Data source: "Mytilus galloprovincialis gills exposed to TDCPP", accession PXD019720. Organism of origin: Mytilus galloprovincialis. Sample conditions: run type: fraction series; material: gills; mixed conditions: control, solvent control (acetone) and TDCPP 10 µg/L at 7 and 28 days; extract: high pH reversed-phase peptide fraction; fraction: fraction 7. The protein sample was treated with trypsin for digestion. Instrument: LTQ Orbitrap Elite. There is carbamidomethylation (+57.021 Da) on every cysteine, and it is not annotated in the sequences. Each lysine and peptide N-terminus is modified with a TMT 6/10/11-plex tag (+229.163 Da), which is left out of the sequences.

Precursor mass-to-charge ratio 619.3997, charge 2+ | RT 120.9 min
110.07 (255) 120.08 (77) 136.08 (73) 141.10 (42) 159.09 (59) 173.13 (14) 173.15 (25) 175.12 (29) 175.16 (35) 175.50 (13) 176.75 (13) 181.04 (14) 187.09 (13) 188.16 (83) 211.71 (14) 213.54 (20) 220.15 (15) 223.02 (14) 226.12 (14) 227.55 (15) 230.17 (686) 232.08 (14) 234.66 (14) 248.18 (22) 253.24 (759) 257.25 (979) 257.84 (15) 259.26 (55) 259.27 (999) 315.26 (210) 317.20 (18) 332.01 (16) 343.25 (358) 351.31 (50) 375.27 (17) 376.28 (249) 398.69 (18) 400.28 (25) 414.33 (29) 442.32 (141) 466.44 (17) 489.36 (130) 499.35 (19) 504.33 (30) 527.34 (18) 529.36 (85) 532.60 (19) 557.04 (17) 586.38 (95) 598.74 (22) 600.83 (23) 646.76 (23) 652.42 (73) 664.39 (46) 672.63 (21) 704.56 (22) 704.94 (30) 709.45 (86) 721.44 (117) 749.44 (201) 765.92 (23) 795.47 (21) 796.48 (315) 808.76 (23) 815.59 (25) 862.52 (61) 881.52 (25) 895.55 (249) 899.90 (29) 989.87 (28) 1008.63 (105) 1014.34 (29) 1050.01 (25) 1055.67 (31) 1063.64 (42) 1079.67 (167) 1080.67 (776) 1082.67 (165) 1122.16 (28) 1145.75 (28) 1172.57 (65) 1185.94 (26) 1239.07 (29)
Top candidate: LVSGYLK
Match confidence: 0.99
PTMs: only the fixed ones
Molecular formula: C53[13C]8H102N10[15N]2O14
Error: +0.1 ppm
Backbone bonds with an ion: 6 of 6
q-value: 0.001
Species: Mytilus galloprovincialis
Fragment annotation: 376.28: y1 | 489.36: y2 | 652.42: y3 | 709.45: y4 | 796.48: y5 | 895.55: y6 | 343.25: b1 | 442.32: b2 | 529.36: b3 | 586.38: b4 | 749.44: b5 | 862.52: b6 | 315.26: a1 | 414.33: a2 | 721.44: a5 | 136.08: imm. Y | 230.17: intact tag